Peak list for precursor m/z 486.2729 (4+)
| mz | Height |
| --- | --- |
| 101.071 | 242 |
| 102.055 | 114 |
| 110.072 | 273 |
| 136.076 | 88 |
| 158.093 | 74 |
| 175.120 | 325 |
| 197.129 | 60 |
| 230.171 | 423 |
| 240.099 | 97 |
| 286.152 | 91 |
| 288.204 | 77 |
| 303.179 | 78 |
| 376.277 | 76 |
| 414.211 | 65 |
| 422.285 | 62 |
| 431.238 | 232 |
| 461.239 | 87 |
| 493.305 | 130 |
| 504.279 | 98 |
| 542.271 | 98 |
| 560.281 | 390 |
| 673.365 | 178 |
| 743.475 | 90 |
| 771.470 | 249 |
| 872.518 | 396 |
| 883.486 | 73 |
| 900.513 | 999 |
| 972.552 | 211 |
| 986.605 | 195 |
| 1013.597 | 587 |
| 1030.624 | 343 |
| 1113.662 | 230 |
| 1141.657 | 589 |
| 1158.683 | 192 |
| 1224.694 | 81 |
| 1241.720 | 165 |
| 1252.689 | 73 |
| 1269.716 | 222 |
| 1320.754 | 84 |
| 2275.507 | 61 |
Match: RK[TMT6plex]QEELQQLEQQR, 0.99
Molecular formula: C78[13C]4H141N26[15N]O27 | Intensity explained: 73% | Cleavages seen: 9 of 12 | Source protein: Plectin (PLEC, Q15149) | Residues: 2705-2717 | Organism: Homo sapiens
Explained peaks: 175.120 is y1 | 303.179 is y2 | 431.238 is y3 | 560.281 is y4 | 673.365 is y5 | 771.470 is b4 | 900.513 is b5 | 1013.597 is b6 | 1141.657 is b7 | 1269.716 is b8 | 158.093 is y1-NH3 | 286.152 is y2-NH3 | 414.211 is y3-NH3 | 542.271 is y4-H2O | 883.486 is b5-NH3 | 1252.689 is b8-NH3 | 743.475 is a4 | 872.518 is a5 | 1113.662 is a7 | 1241.720 is a8 | 101.071 is imm Q | 102.055 is imm E | 230.171 is whole tag

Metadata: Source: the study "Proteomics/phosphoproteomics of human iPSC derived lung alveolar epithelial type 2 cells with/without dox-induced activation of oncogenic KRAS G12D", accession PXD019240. The biological source of the sample is Homo sapiens. Sample details: strain: iPSC line with NKX2-1 GFP and SFTPC tdTomato reporters; material: iPSC-derived alveolar epithelial type 2 cells; genotype: doxycycline-inducible KRAS G12D in AAVS1; extract: whole proteome; tmt mix: doxycycline vs vehicle. Digest: trypsin. Note that the instrument was Q Exactive HF-X. The peak lists were processed by MaxQuant, which moves fragments of known charge to their 1+ m/z.